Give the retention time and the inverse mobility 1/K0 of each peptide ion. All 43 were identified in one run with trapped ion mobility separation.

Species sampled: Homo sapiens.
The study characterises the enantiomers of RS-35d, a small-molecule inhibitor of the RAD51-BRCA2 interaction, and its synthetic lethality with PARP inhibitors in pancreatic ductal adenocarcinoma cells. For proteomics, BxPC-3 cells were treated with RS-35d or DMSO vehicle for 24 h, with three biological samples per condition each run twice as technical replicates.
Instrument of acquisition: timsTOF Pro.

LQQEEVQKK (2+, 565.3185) RT 10.3 min; 1/K0 = 0.896
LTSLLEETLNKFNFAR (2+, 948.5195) RT 51.0 min; 1/K0 = 1.197
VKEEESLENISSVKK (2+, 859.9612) RT 20.2 min; 1/K0 = 1.112
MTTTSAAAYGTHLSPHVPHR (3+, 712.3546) RT 22.4 min; 1/K0 = 0.988
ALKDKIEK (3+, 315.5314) RT 7.9 min; 1/K0 = 0.672
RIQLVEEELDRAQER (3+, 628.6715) RT 28.4 min; 1/K0 = 0.888
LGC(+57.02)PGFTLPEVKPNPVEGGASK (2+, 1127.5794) RT 36.9 min; 1/K0 = 1.245
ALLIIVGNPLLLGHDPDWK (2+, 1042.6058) RT 53.7 min; 1/K0 = 1.268
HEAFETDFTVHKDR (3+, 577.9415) RT 17.1 min; 1/K0 = 0.874
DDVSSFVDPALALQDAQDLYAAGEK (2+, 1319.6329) RT 57.7 min; 1/K0 = 1.342
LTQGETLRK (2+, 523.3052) RT 12.1 min; 1/K0 = 0.874
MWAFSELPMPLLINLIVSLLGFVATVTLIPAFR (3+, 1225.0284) RT 59.2 min; 1/K0 = 1.354
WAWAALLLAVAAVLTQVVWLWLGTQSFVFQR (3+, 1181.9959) RT 59.2 min; 1/K0 = 1.386
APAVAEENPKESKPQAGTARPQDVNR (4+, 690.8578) RT 15.9 min; 1/K0 = 0.962
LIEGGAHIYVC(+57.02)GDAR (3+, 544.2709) RT 58.1 min; 1/K0 = 0.813
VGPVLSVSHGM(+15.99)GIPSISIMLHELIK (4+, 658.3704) RT 53.2 min; 1/K0 = 0.984
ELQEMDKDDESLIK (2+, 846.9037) RT 27.9 min; 1/K0 = 1.092
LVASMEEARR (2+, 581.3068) RT 16.5 min; 1/K0 = 0.929
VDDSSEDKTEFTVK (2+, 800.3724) RT 20.6 min; 1/K0 = 1.071
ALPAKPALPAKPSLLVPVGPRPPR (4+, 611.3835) RT 33.6 min; 1/K0 = 0.935
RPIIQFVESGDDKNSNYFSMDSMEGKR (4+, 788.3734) RT 36.5 min; 1/K0 = 1.009
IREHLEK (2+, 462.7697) RT 7.4 min; 1/K0 = 0.828
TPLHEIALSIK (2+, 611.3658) RT 31.3 min; 1/K0 = 0.960
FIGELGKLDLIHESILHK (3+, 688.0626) RT 41.1 min; 1/K0 = 0.971
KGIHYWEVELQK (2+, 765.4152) RT 27.8 min; 1/K0 = 1.039
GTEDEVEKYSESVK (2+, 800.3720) RT 24.6 min; 1/K0 = 1.093
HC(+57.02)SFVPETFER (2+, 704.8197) RT 27.6 min; 1/K0 = 0.981
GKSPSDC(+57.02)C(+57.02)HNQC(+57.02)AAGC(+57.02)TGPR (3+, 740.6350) RT 11.5 min; 1/K0 = 0.876
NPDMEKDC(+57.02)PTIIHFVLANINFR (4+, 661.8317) RT 52.4 min; 1/K0 = 0.913
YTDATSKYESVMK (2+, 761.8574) RT 22.4 min; 1/K0 = 1.059
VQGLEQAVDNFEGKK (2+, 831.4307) RT 32.3 min; 1/K0 = 1.114
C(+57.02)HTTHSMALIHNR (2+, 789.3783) RT 12.2 min; 1/K0 = 1.049
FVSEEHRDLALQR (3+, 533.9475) RT 19.8 min; 1/K0 = 0.815
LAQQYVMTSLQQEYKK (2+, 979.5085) RT 31.2 min; 1/K0 = 1.219
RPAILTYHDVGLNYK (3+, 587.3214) RT 29.5 min; 1/K0 = 0.879
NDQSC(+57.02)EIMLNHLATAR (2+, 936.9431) RT 31.3 min; 1/K0 = 1.141
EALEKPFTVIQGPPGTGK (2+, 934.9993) RT 33.2 min; 1/K0 = 1.144
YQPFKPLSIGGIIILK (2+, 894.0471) RT 49.4 min; 1/K0 = 1.145
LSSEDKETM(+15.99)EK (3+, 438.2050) RT 10.3 min; 1/K0 = 0.738
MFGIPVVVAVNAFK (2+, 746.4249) RT 55.1 min; 1/K0 = 1.048
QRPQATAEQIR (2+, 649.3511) RT 13.3 min; 1/K0 = 0.943
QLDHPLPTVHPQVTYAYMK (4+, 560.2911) RT 32.0 min; 1/K0 = 0.944
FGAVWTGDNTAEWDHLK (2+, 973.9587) RT 38.5 min; 1/K0 = 1.191